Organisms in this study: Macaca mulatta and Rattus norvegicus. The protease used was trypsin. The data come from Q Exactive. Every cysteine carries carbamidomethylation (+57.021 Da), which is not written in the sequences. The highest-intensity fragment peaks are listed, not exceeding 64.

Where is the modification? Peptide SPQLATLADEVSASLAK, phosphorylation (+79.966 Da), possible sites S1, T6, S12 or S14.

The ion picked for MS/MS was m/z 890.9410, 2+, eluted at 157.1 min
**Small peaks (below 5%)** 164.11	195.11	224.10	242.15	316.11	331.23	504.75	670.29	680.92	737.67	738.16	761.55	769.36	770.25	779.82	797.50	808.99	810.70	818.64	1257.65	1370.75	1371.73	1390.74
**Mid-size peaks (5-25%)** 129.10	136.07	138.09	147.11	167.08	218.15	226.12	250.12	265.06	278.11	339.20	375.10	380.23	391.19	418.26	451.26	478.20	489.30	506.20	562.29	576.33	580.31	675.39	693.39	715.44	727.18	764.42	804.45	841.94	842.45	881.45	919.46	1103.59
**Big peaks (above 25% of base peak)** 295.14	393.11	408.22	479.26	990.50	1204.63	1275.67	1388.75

Localized to S1: S(+79.97)PQLATLADEVSASLAK. The modification must be on S1, not on T6, to fit b3 at 393.11, y12 at 1204.63 and y13 at 1275.67. Fits S1, not S12: b3 at 393.11, y12 at 1204.63 and y13 at 1275.67. A modification at S1 accounts for b3 at 393.11, y12 at 1204.63 and y13 at 1275.67, whereas one at S14 does not.

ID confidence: firm
Ion assignments: 129.10 -> y1-H2O; 147.11 -> y1; 167.08 -> b2-H3PO4; 218.15 -> y2; 226.12 -> internal-PQ; 242.15 -> internal-QL; 265.06 -> b2; 295.14 -> b3-H3PO4; 316.11 -> internal-ADE; 331.23 -> y3; 339.20 -> internal-PQL; 375.10 -> b3-H2O; 393.11 -> b3; 408.22 -> b4-H3PO4; 418.26 -> y4; 478.20 -> a4; 479.26 -> b5-H3PO4; 489.30 -> y5; 506.20 -> b4; 576.33 -> y6; 580.31 -> b6-H3PO4; 675.39 -> y7; 693.39 -> b7-H3PO4; 764.42 -> b8-H3PO4; 804.45 -> y8; 841.94 -> precursor-H3PO4++; 919.46 -> y9; 990.50 -> y10; 1103.59 -> y11; 1204.63 -> y12; 1257.65 -> y13-H2O; 1275.67 -> y13; 1370.75 -> y14-H2O; 1371.73 -> y14-NH3; 1388.75 -> y14